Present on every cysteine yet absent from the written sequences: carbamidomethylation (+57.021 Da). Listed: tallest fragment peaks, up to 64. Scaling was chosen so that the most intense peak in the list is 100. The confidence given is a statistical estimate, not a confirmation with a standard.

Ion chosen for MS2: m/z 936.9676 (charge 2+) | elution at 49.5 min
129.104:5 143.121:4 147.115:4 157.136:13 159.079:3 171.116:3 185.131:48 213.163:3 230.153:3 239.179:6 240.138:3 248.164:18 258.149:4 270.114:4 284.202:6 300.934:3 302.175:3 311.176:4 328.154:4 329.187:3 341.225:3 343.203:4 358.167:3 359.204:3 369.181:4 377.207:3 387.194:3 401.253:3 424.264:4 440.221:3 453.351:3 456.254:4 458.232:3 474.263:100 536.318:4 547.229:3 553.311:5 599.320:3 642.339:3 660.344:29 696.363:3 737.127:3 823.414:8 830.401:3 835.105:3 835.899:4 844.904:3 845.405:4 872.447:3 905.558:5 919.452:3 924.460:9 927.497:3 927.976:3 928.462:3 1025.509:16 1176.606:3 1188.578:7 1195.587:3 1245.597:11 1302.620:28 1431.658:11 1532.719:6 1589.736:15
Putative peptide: IAVGTEGGYTTYWPETK (very high)
PTMs: none | Elemental formula: C86H125N19O28 | Intensity explained: 82% | Precursor neutral mass: 1871.921 Da | Stretches of unproven order: I1-A2
Annotation:
  129.10 y_1-H2O
  143.12 AV-CO internal
  147.12 y_1
  157.14 a_2
  159.08 GT internal
  171.12 AV internal
  185.13 b_2
  230.15 y_2-H2O
  240.14 VGT-H2O internal
  248.16 y_2
  258.15 VGT internal
  284.20 b_3
  328.15 PET internal
  329.19 AVGT internal
  341.23 b_4
  377.21 y_3
  387.19 VGTE internal
  424.26 b_5-H2O
  456.25 y_4-H2O
  474.26 y_4
  553.31 b_6-H2O
  642.34 y_5-H2O
  660.34 y_5
  823.41 y_6
  835.90 y_15-H2O^2
  844.90 y_15^2
  845.41 y_15^2+i
  924.46 y_7
  928.46 precursor-NH3^2
  1025.51 y_8
  1188.58 y_9
  1195.59 b_12-H2O
  1245.60 y_10
  1302.62 y_11
  1431.66 y_12
  1532.72 y_13
  1589.74 y_14

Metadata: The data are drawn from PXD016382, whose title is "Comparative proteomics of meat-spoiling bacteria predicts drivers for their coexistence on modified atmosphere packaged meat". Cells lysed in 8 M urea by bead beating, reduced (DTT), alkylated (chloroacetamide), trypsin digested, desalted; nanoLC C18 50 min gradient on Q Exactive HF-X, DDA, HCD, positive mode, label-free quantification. Conditions of this sample: material: bacterial cells; medium: meat simulation medium; time: exponential growth phase. Enzymatic digestion was performed using trypsin. For these measurements the instrument was Q Exactive HF-X and fragmentation was done by HCD.